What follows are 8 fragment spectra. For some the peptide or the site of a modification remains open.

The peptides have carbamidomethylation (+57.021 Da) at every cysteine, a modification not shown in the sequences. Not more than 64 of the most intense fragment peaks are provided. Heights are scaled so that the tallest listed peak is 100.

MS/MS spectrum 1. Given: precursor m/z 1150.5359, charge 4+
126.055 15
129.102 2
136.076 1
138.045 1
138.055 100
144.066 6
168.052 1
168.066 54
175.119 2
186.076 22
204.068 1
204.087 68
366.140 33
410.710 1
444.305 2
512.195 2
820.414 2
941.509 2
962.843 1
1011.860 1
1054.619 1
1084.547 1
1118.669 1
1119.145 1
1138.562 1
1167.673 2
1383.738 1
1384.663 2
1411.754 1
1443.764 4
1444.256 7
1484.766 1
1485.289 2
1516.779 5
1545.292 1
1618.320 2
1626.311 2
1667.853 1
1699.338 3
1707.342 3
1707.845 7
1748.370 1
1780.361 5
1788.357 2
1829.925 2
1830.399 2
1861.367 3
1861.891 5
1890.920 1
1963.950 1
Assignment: KIESINQQLLPLGNISDNM[Oxidation]DRIR carrying about 1915 Da of N-glycan of unsettled composition, taking the precursor as the M+1 isotope peak, 90%
Measured neutral mass: 4598.114 Da
Interpreted peaks: HexNAc fragment = 138.055, HexNAc fragment = 144.066, HexNAc-2H2O = 168.066, y1+ = 175.119, HexNAc-H2O = 186.076, HexNAc = 204.087, HexHexNAc = 366.140, y6++ = 410.710, y3+ = 444.305, HexHexNAcFuc = 512.195, y6+ = 820.414, b8+ = 941.509, Y1+++ = 962.843, Y3+++ = 1084.547, Y4+++ = 1138.562, b10+ = 1167.673, Y1++ = 1443.764, Y1++ isotope = 1444.256, y13+ = 1516.779, Y2++ = 1545.292, Y2+Fuc++ = 1618.320, Y3++ = 1626.311, Y4++ = 1707.342, Y4++ isotope = 1707.845, Y5++ = 1788.357

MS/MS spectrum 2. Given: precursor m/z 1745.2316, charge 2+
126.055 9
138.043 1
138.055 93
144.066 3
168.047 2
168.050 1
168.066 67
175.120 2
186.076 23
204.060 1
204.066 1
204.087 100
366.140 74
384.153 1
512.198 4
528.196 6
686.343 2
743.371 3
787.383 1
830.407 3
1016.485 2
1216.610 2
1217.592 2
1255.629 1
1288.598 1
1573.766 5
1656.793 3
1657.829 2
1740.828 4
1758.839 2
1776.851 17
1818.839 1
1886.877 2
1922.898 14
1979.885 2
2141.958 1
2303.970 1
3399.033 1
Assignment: NATASLWSGPGLEDR, glycosylated (about 1915 Da of glycan, composition uncertain), taking the precursor as the M+1 isotope peak, 90%
Measured neutral mass: 3488.449 Da
Interpreted peaks: HexNAc fragment = 138.055, HexNAc fragment = 144.066, HexNAc-2H2O = 168.066, y1+ = 175.120, HexNAc-H2O = 186.076, HexNAc = 204.087, HexHexNAc = 366.140, HexHexNAcFuc = 512.198, Hex2HexNAc = 528.196, y6+ = 686.343, y7+ = 743.371, Y0++ = 787.383, y8+ = 830.407, y9+ = 1016.485, y11+ = 1216.610, Y0+ = 1573.766, Y1+ = 1776.851, Y1+Fuc+ = 1922.898, Y3+ = 2141.958

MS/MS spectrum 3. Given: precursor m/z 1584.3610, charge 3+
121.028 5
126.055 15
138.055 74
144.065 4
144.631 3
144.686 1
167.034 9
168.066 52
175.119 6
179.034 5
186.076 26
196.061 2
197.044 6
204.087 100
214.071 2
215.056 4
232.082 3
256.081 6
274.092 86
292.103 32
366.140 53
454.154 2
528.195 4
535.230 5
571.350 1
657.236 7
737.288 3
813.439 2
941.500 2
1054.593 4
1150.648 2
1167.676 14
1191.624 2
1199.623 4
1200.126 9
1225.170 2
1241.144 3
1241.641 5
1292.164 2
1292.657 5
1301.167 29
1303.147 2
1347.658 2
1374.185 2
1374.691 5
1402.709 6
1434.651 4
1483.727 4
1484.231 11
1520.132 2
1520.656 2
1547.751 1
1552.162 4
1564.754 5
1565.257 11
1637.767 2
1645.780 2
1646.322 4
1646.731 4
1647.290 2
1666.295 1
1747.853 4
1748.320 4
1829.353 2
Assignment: KIESINQQLLPLGN[Glycan:HexNAc4Hex5Fuc1NeuAc2]ISDNMDR selected as M+2, 90%
Protein: Laminin subunit alpha-3 (LAMA3, Q16787)
Position in protein: 2352-2372
Organism: Homo sapiens
Measured neutral mass: 4750.061 Da (M+2 peak)
Residues whose order the peaks leave open: K1-I5, N6-Q7, P11-I15, S16-D17, N18-D20
Interpreted peaks: HexNAc fragment = 138.055, HexNAc fragment = 144.065, HexNAc-2H2O = 168.066, y1+ = 175.119, HexNAc-H2O = 186.076, HexNAc = 204.087, NeuAc-H2O = 274.092, NeuAc = 292.103, HexHexNAc = 366.140, Hex2HexNAc = 528.195, y4+ = 535.230, b5+ = 571.350, HexHexNAcNeuAc = 657.236, y6+ = 737.288, b7+ = 813.439, b8+ = 941.500, b9+ = 1054.593, b10-NH3+ = 1150.648, b10+ = 1167.676, Y0++ = 1199.623, Y0++ isotope = 1200.126, Y1++ = 1301.167, Y1+Fuc++ = 1374.185, Y1+Fuc++ isotope = 1374.691, Y2++ = 1402.709, Y3++ = 1483.727, Y3++ isotope = 1484.231, Y4++ = 1564.754, Y4++ isotope = 1565.257, Y5++ = 1645.780

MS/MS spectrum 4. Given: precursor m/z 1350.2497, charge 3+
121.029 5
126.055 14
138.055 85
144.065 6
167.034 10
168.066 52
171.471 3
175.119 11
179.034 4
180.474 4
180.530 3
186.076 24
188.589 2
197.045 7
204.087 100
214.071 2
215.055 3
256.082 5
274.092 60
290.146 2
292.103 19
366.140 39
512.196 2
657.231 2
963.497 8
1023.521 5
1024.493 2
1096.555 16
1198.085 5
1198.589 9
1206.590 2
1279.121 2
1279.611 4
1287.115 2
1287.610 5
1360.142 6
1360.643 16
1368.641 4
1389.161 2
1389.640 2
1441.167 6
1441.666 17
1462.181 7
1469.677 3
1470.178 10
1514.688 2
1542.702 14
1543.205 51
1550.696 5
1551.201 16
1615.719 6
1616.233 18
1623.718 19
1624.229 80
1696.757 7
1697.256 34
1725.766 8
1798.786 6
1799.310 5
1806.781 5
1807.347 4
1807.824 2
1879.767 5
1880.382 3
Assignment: unassigned
Measured neutral mass: 4047.727 Da

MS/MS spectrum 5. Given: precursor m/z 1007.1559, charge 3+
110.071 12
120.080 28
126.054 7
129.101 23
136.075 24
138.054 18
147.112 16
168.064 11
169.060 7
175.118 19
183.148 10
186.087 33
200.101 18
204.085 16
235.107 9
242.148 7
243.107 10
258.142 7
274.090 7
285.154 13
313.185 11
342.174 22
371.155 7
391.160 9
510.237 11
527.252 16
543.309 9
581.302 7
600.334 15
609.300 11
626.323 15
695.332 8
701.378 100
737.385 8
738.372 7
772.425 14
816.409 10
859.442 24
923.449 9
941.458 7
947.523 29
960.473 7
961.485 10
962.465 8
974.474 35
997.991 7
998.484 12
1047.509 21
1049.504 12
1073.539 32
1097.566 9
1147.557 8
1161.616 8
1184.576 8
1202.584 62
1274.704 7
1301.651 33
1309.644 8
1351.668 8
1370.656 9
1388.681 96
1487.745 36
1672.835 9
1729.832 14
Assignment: no confident match
Measured neutral mass: 3018.446 Da

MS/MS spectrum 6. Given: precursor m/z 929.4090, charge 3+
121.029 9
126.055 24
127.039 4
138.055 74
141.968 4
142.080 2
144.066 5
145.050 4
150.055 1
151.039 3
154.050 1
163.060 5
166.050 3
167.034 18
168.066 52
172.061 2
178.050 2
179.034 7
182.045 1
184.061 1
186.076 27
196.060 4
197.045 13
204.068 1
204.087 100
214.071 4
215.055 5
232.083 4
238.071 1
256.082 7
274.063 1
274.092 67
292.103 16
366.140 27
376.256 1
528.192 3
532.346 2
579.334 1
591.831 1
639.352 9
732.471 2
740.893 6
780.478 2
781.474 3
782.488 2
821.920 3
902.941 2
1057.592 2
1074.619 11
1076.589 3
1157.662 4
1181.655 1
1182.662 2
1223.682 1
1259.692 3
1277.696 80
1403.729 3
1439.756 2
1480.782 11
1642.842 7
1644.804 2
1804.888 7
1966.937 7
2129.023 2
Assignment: LN[Glycan:HexNAc3Hex5NeuAc1]DTVGVTKK selected as M+1, 90%
Protein: Laminin subunit alpha-3 (LAMA3, Q16787)
Position in protein: 2750-2759
Organism: Homo sapiens
Measured neutral mass: 2785.205 Da (M+1 peak)
Residues whose order the peaks leave open: L1-D3, T4-V5, G6-V7, T8-K10
Interpreted peaks: HexNAc fragment = 138.055, HexNAc fragment = 144.066, HexNAc-2H2O = 168.066, HexNAc-H2O = 186.076, HexNAc = 204.087, NeuAc-H2O = 274.092, NeuAc = 292.103, HexHexNAc = 366.140, y3+ = 376.256, Hex2HexNAc = 528.192, y5+ = 532.346, Y1++ = 639.352, y7+ = 732.471, Y2++ = 740.893, Y3++ = 821.920, Y4++ = 902.941, Y0+ = 1074.619, Y1+ = 1277.696, Y2+ = 1480.782, Y3+ = 1642.842, Y4+ = 1804.888, Y5+ = 1966.937

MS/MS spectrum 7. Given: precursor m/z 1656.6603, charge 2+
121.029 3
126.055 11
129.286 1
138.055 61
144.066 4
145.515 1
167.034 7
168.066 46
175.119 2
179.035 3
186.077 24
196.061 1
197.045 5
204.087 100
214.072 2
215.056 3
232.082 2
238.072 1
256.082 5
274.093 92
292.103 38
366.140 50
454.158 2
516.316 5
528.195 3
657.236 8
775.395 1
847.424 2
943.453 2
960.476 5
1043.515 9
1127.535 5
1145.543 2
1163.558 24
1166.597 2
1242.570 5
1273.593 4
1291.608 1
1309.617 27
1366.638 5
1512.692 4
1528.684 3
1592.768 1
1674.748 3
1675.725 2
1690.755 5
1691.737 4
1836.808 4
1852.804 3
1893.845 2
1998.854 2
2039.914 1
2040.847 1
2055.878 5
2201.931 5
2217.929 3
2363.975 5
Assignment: N[Glycan:HexNAc4Hex5Fuc1NeuAc2]ASGDELVR selected as M+1, 90%
Protein: Laminin subunit alpha-3 (LAMA3, Q16787)
Position in protein: 2162-2170
Organism: Homo sapiens
Measured neutral mass: 3311.306 Da (M+1 peak)
Residues whose order the peaks leave open: N1-A2, S3-D5, E6-V8
Interpreted peaks: HexNAc fragment = 138.055, HexNAc fragment = 144.066, HexNAc-2H2O = 168.066, y1+ = 175.119, HexNAc-H2O = 186.077, HexNAc = 204.087, NeuAc-H2O = 274.093, NeuAc = 292.103, HexHexNAc = 366.140, y4+ = 516.316, Hex2HexNAc = 528.195, HexHexNAcNeuAc = 657.236, y7+ = 775.395, Y0+ = 960.476, Y1+ = 1163.558, Y1+Fuc+ = 1309.617, Y2+ = 1366.638, Y2+Fuc+ = 1512.692, Y3+ = 1528.684, Y4+ = 1690.755, Y5+ = 1852.804

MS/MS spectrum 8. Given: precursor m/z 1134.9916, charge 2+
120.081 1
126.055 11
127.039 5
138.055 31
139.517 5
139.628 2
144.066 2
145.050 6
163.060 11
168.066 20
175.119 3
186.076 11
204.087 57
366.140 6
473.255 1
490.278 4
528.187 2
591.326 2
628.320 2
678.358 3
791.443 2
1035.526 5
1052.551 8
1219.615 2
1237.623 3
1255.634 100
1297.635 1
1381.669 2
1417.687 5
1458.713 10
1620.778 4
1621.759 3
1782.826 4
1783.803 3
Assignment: FN[Glycan:HexNAc2Hex5]ISTPAFR, 90%
Error: +0.3 ppm
Protein: Laminin subunit alpha-3 (LAMA3, Q16787)
Position in protein: 2727-2735
Organism: Homo sapiens
Measured neutral mass: 2267.969 Da
Residues whose order the peaks leave open: F1-N2, P6-F8
Interpreted peaks: Imm-F = 120.081, HexNAc fragment = 138.055, HexNAc fragment = 144.066, HexNAc-2H2O = 168.066, y1+ = 175.119, HexNAc-H2O = 186.076, HexNAc = 204.087, HexHexNAc = 366.140, y4-NH3+ = 473.255, y4+ = 490.278, y5+ = 591.326, Y1++ = 628.320, y6+ = 678.358, y7+ = 791.443, Y0+ = 1052.551, Y1+ = 1255.634, Y2+ = 1458.713, Y3+ = 1620.778, Y4+ = 1782.826

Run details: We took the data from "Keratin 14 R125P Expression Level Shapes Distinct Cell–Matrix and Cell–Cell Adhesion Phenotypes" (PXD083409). organism=Homo sapiens. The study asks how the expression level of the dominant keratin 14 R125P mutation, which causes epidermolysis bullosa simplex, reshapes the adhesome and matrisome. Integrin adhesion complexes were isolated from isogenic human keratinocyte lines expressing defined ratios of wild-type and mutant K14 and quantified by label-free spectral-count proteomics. Proteins were subjected to digestion with trypsin. Instrument for these spectra: Q Exactive HF.